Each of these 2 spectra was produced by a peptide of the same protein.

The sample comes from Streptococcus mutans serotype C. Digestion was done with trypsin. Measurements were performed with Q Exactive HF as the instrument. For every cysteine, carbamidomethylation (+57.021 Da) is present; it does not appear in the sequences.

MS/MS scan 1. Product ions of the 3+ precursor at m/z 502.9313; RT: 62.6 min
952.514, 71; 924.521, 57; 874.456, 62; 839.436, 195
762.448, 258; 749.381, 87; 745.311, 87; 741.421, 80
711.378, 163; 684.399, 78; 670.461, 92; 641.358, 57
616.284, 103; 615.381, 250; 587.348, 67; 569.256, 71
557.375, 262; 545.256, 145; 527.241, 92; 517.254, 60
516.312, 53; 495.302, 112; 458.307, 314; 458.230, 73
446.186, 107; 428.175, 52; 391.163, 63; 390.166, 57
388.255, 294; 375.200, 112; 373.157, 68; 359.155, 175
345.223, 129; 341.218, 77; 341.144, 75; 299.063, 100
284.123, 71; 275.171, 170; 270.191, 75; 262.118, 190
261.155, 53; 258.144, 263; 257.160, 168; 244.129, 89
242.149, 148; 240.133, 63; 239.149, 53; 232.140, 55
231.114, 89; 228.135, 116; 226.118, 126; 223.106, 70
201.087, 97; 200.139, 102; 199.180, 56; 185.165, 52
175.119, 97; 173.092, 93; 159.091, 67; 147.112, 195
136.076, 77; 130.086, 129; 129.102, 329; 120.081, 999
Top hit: DKDSVAEFNILQK
Assignment confidence: 0.99
Peak assignments: 120.081 imm. F; 129.102 y1-H2O; 130.086 y1-NH3; 147.112 y1; 173.092 int(AE-CO); 200.139 int(NI-CO); 201.087 int(AE); 226.118 b2-H2O; 228.135 int(NI); 242.149 int(LQ); 244.129 b2; 257.160 y2-H2O; 258.144 y2-NH3; 262.118 int(FN); 275.171 y2; 341.144 b3-H2O; 341.218 int(NIL); 359.155 b3; 375.200 int(FNI); 388.255 y3; 391.163 int(EFN); 428.175 b4-H2O; 446.186 b4; 527.241 b5-H2O; 545.256 b5; 615.381 y5; 762.448 y6
Probable second peptide in the scan: RLPQTDQLVLLGR (3+, m/z 503.63): 175.119 y1; 232.140 y2; 270.191 b2; 345.223 y3; 458.307 y4; 495.302 b4; 557.375 y5; 670.461 y6; 711.378 b6; 839.436 b7; 952.514 b8

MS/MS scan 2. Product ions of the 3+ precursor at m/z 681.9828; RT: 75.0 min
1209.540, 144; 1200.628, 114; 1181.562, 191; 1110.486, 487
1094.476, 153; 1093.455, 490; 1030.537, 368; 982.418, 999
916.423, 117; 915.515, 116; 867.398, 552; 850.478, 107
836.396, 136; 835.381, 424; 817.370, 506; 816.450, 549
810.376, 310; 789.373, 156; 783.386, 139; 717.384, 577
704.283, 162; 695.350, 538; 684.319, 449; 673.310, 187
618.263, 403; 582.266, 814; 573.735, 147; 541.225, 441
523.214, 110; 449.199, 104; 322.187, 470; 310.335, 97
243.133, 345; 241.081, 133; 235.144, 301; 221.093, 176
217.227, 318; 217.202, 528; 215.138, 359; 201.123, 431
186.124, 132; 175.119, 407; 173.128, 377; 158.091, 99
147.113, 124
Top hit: EEGKDYIVQDGDIMEFR
Assignment confidence: 0.99
Peak assignments: 158.091 y1-NH3; 175.119 y1; 186.124 int(GK); 241.081 b2-H2O; 322.187 y2; 541.225 b5-H2O; 582.266 y4; 695.350 y5; 704.283 b6-H2O; 810.376 y6; 817.370 b7-H2O; 835.381 b7; 867.398 y7; 916.423 b8-H2O; 982.418 y8; 1093.455 y9-NH3; 1110.486 y9; 1209.540 y10

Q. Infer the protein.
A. Ribosome-binding ATPase YchF (ychF, A0AAX1K1Y5).

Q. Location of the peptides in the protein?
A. DKDSVAEFNILQK (160-172), EEGKDYIVQDGDIMEFR (352-368).

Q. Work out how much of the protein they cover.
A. Coverage = 30/371 residues = 8%.